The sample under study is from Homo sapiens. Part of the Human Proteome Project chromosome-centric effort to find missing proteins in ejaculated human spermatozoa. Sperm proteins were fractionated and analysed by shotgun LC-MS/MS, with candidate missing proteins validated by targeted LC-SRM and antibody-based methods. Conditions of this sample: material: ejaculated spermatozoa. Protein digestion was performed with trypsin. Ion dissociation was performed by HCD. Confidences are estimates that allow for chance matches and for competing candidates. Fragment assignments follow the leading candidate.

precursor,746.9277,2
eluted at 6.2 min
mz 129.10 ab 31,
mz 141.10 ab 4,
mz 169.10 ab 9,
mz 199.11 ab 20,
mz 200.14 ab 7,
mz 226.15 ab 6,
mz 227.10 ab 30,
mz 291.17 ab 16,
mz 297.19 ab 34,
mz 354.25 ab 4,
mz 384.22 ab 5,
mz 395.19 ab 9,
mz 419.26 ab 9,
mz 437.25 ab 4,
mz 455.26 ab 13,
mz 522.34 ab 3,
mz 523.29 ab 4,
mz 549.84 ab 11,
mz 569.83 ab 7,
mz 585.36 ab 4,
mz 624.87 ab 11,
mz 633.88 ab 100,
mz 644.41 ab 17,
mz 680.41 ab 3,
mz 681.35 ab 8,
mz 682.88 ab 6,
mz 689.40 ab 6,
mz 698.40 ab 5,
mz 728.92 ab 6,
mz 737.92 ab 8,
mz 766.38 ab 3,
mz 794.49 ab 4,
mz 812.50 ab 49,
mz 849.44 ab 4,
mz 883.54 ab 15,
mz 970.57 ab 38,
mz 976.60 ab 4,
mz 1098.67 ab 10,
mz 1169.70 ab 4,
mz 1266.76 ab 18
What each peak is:
m/z 291.17: y3
m/z 419.26: y4
m/z 644.41: y6
m/z 812.50: y8
m/z 883.54: y9
m/z 970.57: y10
m/z 1098.67: y11
m/z 549.84: y11(2+)
m/z 1169.70: y12
m/z 585.36: y12(2+)
m/z 1266.76: y13
m/z 633.88: y13(2+)
m/z 698.40: y14(2+)
m/z 227.10: b2
m/z 395.19: b4
m/z 523.29: b5
m/z 681.35: b7
m/z 849.44: b9
m/z 129.10: y1-H2O
m/z 794.49: y8-H2O
m/z 624.87: y13-H2O(2+)
m/z 689.40: y14-H2O(2+)
m/z 199.11: a2
m/z 737.92: precursor-H2O(2+)
m/z 141.10: internal PA-CO
m/z 169.10: internal PA
m/z 200.14: internal AK
m/z 226.15: internal PK
m/z 297.19: internal PAK
m/z 354.25: internal PKK
m/z 384.22: internal PAKS
m/z 455.26: internal PAKSA
m/z 522.34: internal PAPKK
Call: PEPAKSAPAPKKGSK
Confidence: 99%
Precursor mass error: -0.1 ppm; Backbone bonds with an ion: 10 of 14; Order not shown by the fragments: P8-A9, P10-K11, G13-K15